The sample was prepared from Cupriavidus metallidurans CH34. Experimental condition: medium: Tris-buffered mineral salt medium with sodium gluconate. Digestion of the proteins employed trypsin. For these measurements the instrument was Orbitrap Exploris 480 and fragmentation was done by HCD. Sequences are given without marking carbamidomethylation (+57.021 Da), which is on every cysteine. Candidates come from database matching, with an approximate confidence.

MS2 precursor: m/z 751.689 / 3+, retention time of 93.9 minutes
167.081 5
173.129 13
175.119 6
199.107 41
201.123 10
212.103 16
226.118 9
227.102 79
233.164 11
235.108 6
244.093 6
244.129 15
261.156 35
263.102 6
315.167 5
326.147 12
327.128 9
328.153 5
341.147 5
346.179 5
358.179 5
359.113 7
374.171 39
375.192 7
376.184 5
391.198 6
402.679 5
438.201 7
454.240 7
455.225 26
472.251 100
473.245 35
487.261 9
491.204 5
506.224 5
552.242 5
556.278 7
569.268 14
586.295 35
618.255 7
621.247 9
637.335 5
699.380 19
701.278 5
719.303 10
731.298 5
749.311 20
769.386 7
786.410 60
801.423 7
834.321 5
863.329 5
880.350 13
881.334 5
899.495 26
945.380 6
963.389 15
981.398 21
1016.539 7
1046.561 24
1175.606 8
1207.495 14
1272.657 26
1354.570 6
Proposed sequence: FDKN(deam)DQMTPEFLSLNPNNK (high)
Modified residues: deamidation on N4
Elemental formula: C98H149N25O34S
Theoretical neutral mass: 2252.0419 Da
Matched intensity: 80%
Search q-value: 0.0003
Protein match: Glutathione S-transferase enzyme with thioredoxin-like domain protein (gst, Q1LDI5)
Protein positions: 52-70
Order not fixed by the main ion series: F1-D2, P16-N17, N18-K19
Fragment ions:
167.081 5 ?
173.129 13 internal LS-CO
175.119 6 ?
199.107 41 internal TP
201.123 10 internal LS
212.103 16 internal NP
226.118 9 ?
227.102 79 internal PE
233.164 11 ?
235.108 6 a2
244.093 6 internal DQ
244.129 15 y2-NH3
261.156 35 y2
263.102 6 b2
315.167 5 internal SLN
326.147 12 internal NPN
327.128 9 ?
328.153 5 internal TPE
341.147 5 ?
346.179 5 ?
358.179 5 ?
359.113 7 ?
374.171 39 b3-NH3
375.192 7 ?
376.184 5 ?
391.198 6 b3
402.679 5 ?
438.201 7 ?
454.240 7 y4-H2O
455.225 26 y4-NH3
472.251 100 y4
473.245 35 ?
487.261 9 ?
491.204 5 b8^2+
506.224 5 b4
552.242 5 ?
556.278 7 ?
569.268 14 y5-NH3
586.295 35 y5
618.255 7 ?
621.247 9 b5
637.335 5 ?
699.380 19 y6
701.278 5 ?
719.303 10 ?
731.298 5 b6-H2O
749.311 20 b6
769.386 7 y7-NH3
786.410 60 y7
801.423 7 ?
834.321 5 ?
863.329 5 b7-NH3
880.350 13 b7
881.334 5 ?
899.495 26 y8
945.380 6 ?
963.389 15 b8-H2O
981.398 21 b8
1016.539 7 ?
1046.561 24 y9
1175.606 8 y10
1207.495 14 b10
1272.657 26 y11
1354.570 6 b11